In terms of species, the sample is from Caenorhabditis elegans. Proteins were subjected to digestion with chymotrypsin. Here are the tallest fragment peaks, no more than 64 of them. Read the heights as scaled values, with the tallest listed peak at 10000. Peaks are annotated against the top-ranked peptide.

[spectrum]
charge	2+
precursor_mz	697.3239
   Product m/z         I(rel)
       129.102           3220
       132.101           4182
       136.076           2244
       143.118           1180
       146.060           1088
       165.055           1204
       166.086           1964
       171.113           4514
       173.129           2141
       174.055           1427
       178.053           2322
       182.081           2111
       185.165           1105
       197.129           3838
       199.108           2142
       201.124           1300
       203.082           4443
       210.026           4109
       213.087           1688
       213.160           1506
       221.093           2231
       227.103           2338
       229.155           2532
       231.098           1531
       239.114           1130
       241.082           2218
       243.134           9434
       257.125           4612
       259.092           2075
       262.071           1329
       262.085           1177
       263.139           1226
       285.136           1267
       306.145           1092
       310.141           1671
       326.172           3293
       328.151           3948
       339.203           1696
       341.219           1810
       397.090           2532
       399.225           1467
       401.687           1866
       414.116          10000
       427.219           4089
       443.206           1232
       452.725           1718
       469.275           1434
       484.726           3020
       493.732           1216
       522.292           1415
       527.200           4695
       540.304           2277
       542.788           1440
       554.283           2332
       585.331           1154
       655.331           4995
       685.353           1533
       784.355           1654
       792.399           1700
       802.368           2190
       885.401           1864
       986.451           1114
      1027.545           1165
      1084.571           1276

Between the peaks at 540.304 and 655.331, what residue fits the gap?
Delta = 115.027; match: aspartate (D) (residue mass 115.027).

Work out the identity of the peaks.
243.13 is y(2)-H2O | 655.33 is b(6) | 171.11 is a(2) | 132.10 is y(1) | 427.22 is b(4) | 328.15 is b(3) | 326.17 is internal-PEV | 554.28 is internal-PEVLD | 540.30 is b(5) | 802.37 is b(7) | 199.11 is b(2) | 885.40 is b(8)-H2O | 310.14 is b(3)-H2O | 784.36 is b(7)-H2O | 399.23 is a(4) | 522.29 is b(5)-H2O | 986.45 is b(9)-H2O

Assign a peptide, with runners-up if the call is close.
TPEVLDM(ox)TTEEL
Conf.: 99%
Also possible: nothing close

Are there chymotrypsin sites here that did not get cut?
missed=1; after L5.